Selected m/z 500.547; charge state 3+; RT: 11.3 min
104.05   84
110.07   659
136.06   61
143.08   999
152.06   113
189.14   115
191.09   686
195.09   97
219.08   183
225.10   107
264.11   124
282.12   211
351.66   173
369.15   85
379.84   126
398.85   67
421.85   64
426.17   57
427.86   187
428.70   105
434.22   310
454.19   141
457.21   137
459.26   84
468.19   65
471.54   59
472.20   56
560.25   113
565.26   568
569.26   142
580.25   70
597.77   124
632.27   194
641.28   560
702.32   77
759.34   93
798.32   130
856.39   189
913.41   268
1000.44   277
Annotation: y1 +R[Methyl] (189.14); y3 +MN (434.22); y4 +M (565.26); y5 +H (702.32); y5(2+) (351.66); y6 +G (759.34); y7 +P (856.39); y7(2+) (428.70); y8 +G (913.41); y8(2+) (457.21); y9 +S (1000.44); y10(2+) +H (569.26); y11(2+) +G (597.77); y11(3+) (398.85); y12(2+) +S (641.28); y12(3+) (427.86); y13(3+) +M (471.54); b2 +SM (219.08); b9 (798.32); b10(2+) +H (468.19); y10-H2O(2+) (560.25); y12-H2O(2+) (632.27); a2 (191.09); internal GH (195.09); internal HS (225.10); internal SGH-H2O (264.11); internal SGH (282.12); internal SGHS (369.15); immonium M (104.05); immonium H (110.07)
Assignment: SMSGHSGPGHMMNR[Methyl], very strong
PTMs: methylation on R14; Molecular formula: C58H94N22O19S3; Intensity explained: 78%; Cleavages seen: 12 of 13; Source protein: Scaffold attachment factor B1 (SAFB, Q15424); Species: Homo sapiens; Residues whose order the peaks leave open: M12-N13

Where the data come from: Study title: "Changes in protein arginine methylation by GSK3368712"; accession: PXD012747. The sample originates from Homo sapiens. The study asks how inhibiting Type I protein arginine methyltransferases with GSK3368712 changes arginine methylation in cancer cell lines. Cells were treated with DMSO, GSK3368712, the PRMT5 inhibitor GSK3203591 or both for 4 days. Methylated peptides were enriched with antibodies against monomethyl, asymmetric dimethyl and symmetric dimethyl arginine. The protease used was trypsin. Fragmentation mode: HCD.